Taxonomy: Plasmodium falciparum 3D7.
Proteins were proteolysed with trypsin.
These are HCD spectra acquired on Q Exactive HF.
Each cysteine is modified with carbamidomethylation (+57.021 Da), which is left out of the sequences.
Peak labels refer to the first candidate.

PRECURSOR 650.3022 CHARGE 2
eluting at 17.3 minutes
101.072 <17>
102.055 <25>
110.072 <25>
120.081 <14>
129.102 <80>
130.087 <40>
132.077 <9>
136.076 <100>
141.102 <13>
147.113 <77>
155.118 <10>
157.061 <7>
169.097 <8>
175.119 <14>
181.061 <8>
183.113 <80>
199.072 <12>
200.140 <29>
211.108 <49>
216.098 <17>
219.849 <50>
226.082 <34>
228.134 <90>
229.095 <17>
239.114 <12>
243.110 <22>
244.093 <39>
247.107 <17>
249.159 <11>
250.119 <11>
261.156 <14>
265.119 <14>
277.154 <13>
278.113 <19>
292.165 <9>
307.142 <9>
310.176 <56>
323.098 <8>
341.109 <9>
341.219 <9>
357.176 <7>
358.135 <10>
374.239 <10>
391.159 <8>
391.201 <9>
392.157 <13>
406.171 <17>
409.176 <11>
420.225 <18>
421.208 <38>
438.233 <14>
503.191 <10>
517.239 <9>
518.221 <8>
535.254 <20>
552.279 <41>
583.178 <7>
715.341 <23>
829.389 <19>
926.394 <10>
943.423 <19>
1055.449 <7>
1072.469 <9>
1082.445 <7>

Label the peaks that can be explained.
Q immonium 101.072
E immonium 102.055
y1-H2O+ 129.102
y1-NH3+ 130.087
Y immonium 136.076
y1+ 147.113
a2+ 200.140
b2-NH3+ 211.108
int. NE-CO 216.098
int. NE-H2O 226.082
b2+ 228.134
int. NN 229.095
int. NQ 243.110
int. NE 244.093
int. NY-CO 250.119
int. NY 278.113
y2-H2O+ 292.165
y2+ 310.176
b3+ 357.176
int. NEN 358.135
int. NNY 392.157
int. YNQ 406.171
y3-H2O+ 420.225
y3-NH3+ 421.208
y3+ 438.233
y4-NH3+ 535.254
y4+ 552.279
y5+ 715.341
y6+ 829.389
y7-NH3+ 926.394
y7+ 943.423
y8-NH3+ 1055.449
y8+ 1072.469

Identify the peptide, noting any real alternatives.
LNENNYNQYK
Confidence: 99%